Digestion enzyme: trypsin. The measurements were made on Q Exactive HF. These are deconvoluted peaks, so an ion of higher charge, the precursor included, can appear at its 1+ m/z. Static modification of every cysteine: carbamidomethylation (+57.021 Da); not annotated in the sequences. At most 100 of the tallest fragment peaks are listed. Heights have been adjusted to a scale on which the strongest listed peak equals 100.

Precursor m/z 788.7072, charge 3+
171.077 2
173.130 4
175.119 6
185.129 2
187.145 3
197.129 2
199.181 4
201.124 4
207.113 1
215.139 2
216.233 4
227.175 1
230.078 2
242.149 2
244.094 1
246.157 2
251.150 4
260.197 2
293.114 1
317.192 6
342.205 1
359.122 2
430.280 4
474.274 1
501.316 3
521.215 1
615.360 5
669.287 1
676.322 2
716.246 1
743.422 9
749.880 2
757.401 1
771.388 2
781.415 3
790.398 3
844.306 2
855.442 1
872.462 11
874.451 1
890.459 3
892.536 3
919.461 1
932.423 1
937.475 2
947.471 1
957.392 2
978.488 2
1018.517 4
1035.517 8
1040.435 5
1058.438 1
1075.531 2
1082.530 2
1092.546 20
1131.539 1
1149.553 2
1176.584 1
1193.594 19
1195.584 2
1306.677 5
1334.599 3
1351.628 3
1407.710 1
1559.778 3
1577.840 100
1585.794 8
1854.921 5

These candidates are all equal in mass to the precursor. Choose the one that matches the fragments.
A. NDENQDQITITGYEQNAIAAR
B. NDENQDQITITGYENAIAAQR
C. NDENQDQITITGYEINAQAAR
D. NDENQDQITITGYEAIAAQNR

It's A: NDENQDQITITGYEQNAIAAR. In terms of matched b and y ions, the counts are 19 for A, 14 for B, 16 for C and 14 for D.

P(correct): 0.99
Assigned peaks: y1 = 175.119, y2 = 246.157, y3 = 317.192, y4 = 430.280, y5 = 501.316, y6 = 615.360, y7 = 743.422, y8 = 872.462, y9 = 1035.517, y10 = 1092.546, y11 = 1193.594, y12 = 1306.677, y13 = 1407.710, b2 = 230.078, b3 = 359.122, b6 = 716.246, b7 = 844.306, b8 = 957.392, b9 = 1058.438, y8-NH3 = 855.442, y10-NH3 = 1075.531, y11-NH3 = 1176.584, y17-H2O++ = 937.475, b9-H2O = 1040.435